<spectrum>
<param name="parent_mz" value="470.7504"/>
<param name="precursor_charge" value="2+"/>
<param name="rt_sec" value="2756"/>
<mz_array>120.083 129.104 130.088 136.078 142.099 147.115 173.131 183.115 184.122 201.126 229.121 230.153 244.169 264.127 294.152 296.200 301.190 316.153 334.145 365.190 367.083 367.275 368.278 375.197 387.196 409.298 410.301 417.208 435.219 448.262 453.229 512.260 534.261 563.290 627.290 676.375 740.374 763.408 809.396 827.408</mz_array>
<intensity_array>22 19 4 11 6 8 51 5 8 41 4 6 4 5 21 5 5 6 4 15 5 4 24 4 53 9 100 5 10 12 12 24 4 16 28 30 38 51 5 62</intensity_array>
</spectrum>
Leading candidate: ISLDFAM(ox)K [0.99]
PTMs: oxidation on M7
Molecular formula: C42H69N9O13S
Calculated mass: 939.4736 Da
Precursor error: +13.5 ppm
Explained intensity: 65%
Neutral mass: 939.486 Da
Order not fixed by the main ion series: none
Identified fragments: y7 = 827.41 | y7-CH4SO = 763.41 | a2 = 173.13 | b2 = 201.13 | y6 = 740.37 | y6-CH4SO = 676.38 | y5 = 627.29 | y4 = 512.26 | imm(F) = 120.08 | y2 = 294.15 | y1-H2O = 129.10 | y5-CH4SO = 563.29 | y3 = 365.19 | y4-CH4SO = 448.26 | y1 = 147.12 | y2-CH4SO = 230.15 | internal SLD = 316.15 | y3-CH4SO = 301.19 | b2-H2O = 183.12 | y7-H2O = 809.40 | b3-H2O = 296.20 | internal DFA = 334.15 | y1-NH3 = 130.09 | internal LD = 229.12

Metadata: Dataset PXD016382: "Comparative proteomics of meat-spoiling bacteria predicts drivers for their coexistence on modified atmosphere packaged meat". Conditions of this sample: material: bacterial cells; medium: meat simulation medium; time: exponential growth phase. enzyme=trypsin. Spectra were recorded on Q Exactive HF-X using HCD fragmentation.